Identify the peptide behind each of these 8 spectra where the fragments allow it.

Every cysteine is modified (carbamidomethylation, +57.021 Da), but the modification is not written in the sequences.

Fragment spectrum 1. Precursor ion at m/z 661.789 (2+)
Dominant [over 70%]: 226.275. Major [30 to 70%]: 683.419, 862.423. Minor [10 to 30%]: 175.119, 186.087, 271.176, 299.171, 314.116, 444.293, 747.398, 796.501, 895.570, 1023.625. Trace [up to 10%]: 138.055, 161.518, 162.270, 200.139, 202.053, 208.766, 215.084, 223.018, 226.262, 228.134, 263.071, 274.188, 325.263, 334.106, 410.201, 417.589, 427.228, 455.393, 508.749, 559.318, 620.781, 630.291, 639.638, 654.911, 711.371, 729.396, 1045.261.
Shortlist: none found

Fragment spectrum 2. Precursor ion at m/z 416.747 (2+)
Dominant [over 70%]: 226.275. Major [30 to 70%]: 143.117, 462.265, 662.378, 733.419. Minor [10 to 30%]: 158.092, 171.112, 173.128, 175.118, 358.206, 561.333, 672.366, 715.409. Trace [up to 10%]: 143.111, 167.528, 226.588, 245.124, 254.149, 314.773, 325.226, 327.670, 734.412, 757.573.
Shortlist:
1. VAISSSLR 75%
Identified fragments: 175.12 (y1), 462.27 (y4), 662.38 (y6), 733.42 (y7), 171.11 (b2), 158.09 (y1-NH3), 358.21 (y3-NH3), 715.41 (y7-H2O), 143.12 (a2)

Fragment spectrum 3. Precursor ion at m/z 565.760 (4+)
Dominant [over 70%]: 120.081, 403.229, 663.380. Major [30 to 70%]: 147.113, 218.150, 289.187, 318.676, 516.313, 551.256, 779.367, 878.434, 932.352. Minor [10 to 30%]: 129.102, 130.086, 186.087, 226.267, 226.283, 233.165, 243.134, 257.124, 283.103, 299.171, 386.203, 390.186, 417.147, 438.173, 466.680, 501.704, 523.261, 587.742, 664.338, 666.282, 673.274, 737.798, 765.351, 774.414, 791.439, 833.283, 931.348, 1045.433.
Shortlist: no confident match

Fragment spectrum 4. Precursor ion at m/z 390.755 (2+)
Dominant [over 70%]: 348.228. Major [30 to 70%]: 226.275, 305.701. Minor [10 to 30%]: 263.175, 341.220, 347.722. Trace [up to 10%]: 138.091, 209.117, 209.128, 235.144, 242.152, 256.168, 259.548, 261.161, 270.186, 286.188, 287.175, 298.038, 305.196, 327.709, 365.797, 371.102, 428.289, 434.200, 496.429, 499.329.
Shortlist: unidentified

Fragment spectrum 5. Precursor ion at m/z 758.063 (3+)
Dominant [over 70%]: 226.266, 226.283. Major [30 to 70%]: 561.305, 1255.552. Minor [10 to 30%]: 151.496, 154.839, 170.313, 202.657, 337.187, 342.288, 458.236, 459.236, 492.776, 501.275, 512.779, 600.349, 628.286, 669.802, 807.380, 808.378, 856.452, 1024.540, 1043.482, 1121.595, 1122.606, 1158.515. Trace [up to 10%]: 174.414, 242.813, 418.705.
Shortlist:
1. AGTVYAPGLSYAPPAAGGAVAAPSR 60%
Identified fragments: 501.28 (y5), 600.35 (y6), 856.45 (y10), 1024.54 (y12), 512.78 (y12(2+)), 1121.60 (y13), 561.31 (y13(2+)), 337.19 (APPA internal), 1122.61 (y13 iso1)

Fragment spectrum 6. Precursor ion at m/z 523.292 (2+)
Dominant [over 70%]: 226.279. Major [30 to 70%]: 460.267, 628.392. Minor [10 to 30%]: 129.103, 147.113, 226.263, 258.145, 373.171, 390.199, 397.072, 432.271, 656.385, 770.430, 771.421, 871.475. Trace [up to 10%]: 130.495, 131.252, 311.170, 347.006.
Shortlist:
1. RGFVPVNEK 90%
Identified fragments: 147.11 (y1), 390.20 (y3), 460.27 (b4), 656.39 (b6), 770.43 (b7), 129.10 (y1-H2O), 258.15 (y2-H2O), 373.17 (y3-NH3), 871.48 (y8-H2O), 432.27 (a4), 628.39 (a6), 311.17 (PVN internal)

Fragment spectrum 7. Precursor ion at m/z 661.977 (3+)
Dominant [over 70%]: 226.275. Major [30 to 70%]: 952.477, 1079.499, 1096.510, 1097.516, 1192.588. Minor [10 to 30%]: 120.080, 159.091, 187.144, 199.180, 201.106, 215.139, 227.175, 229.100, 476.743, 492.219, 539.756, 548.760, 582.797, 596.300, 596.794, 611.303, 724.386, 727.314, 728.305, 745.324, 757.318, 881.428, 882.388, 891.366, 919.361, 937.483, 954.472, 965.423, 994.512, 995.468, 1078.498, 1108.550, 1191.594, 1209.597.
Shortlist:
1. IPM(+15.99)GGTDCALPMIYATEK 60%
Identified fragments: 611.30 (y5), 724.39 (y6), 952.48 (y8), 476.74 (y8(2+)), 919.36 (b9), 891.37 (a9)

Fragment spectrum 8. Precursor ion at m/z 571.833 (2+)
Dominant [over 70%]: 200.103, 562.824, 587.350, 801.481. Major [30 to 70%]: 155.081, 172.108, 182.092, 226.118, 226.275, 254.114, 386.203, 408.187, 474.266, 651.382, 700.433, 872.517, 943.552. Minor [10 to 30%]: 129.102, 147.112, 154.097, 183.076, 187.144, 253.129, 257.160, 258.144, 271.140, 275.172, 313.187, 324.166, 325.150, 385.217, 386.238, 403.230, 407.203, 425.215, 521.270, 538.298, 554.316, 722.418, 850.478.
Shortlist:
1. QAAATILAQQK 99%
Identified fragments: 147.11 (y1), 275.17 (y2), 403.23 (y3), 474.27 (y4), 587.35 (y5), 700.43 (y6), 801.48 (y7), 872.52 (y8), 943.55 (y9), 200.10 (b2), 271.14 (b3), 129.10 (y1-H2O), 257.16 (y2-H2O), 258.14 (y2-NH3), 385.22 (y3-H2O), 386.20 (y3-NH3), 182.09 (b2-H2O), 183.08 (b2-NH3), 253.13 (b3-H2O), 254.11 (b3-NH3), 324.17 (b4-H2O), 325.15 (b4-NH3), 425.22 (b5-H2O), 538.30 (b6-H2O), 651.38 (b7-H2O), 722.42 (b8-H2O), 850.48 (b9-H2O), 172.11 (a2), 562.82 (parent-H2O(2+)), 313.19 (LAQ internal)

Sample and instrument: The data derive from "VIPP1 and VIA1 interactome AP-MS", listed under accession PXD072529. Organisms in this study: Synechocystis sp. PCC 6803 and Chlamydomonas reinhardtii. Recorded for this sample: extract: co-immunoprecipitation eluate, in-gel trypsin digest. The proteins had been digested by trypsin. The fragments were produced by HCD.